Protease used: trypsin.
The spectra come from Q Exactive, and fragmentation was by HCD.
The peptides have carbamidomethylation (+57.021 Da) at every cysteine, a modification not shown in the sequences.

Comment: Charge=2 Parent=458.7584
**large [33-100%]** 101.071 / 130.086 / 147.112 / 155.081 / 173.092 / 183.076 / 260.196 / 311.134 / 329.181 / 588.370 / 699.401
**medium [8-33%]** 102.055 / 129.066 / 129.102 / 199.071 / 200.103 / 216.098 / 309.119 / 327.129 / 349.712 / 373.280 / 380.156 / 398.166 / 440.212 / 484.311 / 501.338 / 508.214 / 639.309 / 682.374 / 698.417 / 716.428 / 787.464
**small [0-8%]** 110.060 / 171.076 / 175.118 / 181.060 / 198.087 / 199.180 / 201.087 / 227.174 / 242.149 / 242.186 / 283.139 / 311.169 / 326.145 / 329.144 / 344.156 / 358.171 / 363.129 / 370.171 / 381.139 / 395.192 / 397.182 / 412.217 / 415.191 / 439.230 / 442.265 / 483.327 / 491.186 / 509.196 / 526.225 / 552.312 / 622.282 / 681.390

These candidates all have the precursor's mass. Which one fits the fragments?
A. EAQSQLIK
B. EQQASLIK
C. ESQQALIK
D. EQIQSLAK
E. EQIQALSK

Answer: A

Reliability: 0.99
Peak annotations: y5+ = 588.370 | y1+ = 147.112 | b2-H2O+ = 183.076 | y1-NH3+ = 130.086 | y6-NH3+ = 699.401 | b3-H2O+ = 311.134 | immonium Q = 101.071 | y2+ = 260.196 | internal-SQL = 329.181 | a2+ = 173.092 | y1-H2O+ = 129.102 | internal-QS = 216.098 | y6+ = 716.428 | y3+ = 373.280 | y6-H2O++ = 349.712 | internal-AQ = 200.103 | y4+ = 501.338 | b4-H2O+ = 398.166 | y4-NH3+ = 484.311 | a1+ = 102.055 | y6-H2O+ = 698.417 | b6-H2O+ = 639.309 | y7+ = 787.464 | b5-H2O+ = 526.225 | internal-QSQ = 344.156 | internal-LI-CO = 199.180 | b2+ = 201.087 | y2-H2O+ = 242.186 | internal-SQLI = 442.265 | internal-QS-H2O = 198.087 | internal-QSQ-H2O = 326.145 | y4-H2O+ = 483.327 | internal-LI = 227.174 | internal-QL = 242.149 | internal-AQSQ = 415.191 | b3+ = 329.144 | internal-SQL-H2O = 311.169